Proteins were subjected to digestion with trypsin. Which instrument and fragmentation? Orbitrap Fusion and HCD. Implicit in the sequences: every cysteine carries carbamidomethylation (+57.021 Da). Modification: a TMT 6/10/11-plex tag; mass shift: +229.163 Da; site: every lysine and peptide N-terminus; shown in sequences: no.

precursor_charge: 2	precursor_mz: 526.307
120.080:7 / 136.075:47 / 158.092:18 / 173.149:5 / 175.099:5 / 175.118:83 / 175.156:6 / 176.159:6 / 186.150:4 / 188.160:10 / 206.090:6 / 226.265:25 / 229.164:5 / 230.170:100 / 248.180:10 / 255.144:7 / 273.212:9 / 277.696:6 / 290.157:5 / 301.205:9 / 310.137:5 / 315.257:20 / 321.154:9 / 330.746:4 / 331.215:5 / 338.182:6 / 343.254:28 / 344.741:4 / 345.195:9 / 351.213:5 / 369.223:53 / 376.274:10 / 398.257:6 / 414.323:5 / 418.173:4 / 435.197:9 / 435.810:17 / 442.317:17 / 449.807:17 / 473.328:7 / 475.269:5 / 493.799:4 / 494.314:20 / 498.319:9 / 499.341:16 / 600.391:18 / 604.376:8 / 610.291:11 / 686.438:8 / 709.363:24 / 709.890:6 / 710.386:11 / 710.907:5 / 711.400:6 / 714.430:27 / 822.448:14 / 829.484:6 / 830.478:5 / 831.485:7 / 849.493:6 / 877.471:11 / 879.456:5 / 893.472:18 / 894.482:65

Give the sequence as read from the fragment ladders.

Precursor: m/z 526.307; charge: 2+; neutral mass: 1050.599 Da.

y ladder as read from the C-terminus, with water plus a proton (19.018) as the base:
y1 175.118: +156.100 = R
y2 338.182: +163.064 = Y
y? 610.291: +272.109 = a gap of unknown composition
y? 709.363: +99.072 = V
Taking the last y ion from MH+ leaves 342.24 = L/I with the terminal +229.16

We read the b series from the N-terminus, starting from a proton (1.007):
b1 343.254: +342.247 = L/I with the terminal +229.16
b2 442.317: +99.063 = V
b3 499.341: +57.024 = G
b4 600.391: +101.050 = T
b5 714.430: +114.039 = N
Subtract the last b ion from the whole peptide (MH+, less water): 319.17 = perhaps R + Y (order unknown)

It matches LVGTNYR, which is 1050.602 Da by calculation. Note that the steps do not separate L from I.

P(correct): 99%
Interpreted peaks:
230.17 cleaved tag
175.12 y(1)
136.08 immonium Y
343.25 b(1)
714.43 b(5)
709.36 y(6)
315.26 a(1)
158.09 y(1)-17
600.39 b(4)
442.32 b(2)
499.34 b(3)
610.29 y(5)
321.15 y(2)-17
435.20 y(3)-17
686.44 a(5)
338.18 y(2)
414.32 a(2)